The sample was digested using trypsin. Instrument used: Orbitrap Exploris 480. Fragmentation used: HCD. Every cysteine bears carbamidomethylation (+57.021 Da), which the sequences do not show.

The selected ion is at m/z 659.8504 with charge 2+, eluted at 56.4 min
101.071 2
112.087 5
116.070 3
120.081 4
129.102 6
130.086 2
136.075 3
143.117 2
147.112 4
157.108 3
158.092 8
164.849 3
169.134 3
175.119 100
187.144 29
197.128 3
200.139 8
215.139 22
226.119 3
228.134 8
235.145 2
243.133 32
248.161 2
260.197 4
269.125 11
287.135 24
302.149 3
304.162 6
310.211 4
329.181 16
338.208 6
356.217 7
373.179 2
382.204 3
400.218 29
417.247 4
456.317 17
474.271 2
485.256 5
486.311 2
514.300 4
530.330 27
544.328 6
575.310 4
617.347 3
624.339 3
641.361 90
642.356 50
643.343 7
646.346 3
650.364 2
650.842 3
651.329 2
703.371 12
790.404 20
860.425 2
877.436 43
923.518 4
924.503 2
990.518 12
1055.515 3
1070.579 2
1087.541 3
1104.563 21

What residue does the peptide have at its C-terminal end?
R, arginine.

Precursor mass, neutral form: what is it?
Subtract 1.00728 from the m/z and multiply the result by 2: 1317.686 Da.

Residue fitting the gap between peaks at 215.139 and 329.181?
Spacing 114.042 -> asparagine (N), residue mass 114.043.

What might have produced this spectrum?
#1 TLNLSSGATGIER | 0.99

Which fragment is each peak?
imm. R-NH3 (112.087); y1-H2O (157.108); y1-NH3 (158.092); y1 (175.119); a2 (187.144); b2-H2O (197.128); internal LN-CO (200.139); b2 (215.139); internal LN (228.134); internal IE (243.133); y2-NH3 (287.135); y2 (304.162); b3 (329.181); y3-NH3 (400.218); y3 (417.247); y4 (474.271); y5 (575.310); y6 (646.346); precursor-H2O++ (650.842); precursor-NH3++ (651.329); y7 (703.371); y8 (790.404); y9 (877.436); y10 (990.518); y11-NH3 (1087.541); y11 (1104.563)

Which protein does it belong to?
RagB/SusD family nutrient uptake outer membrane protein (DWZ32_19880, A0AB37M7N8, Bacteroides intestinalis), residues 230 to 242 (not unique: other genes encoding it, 3).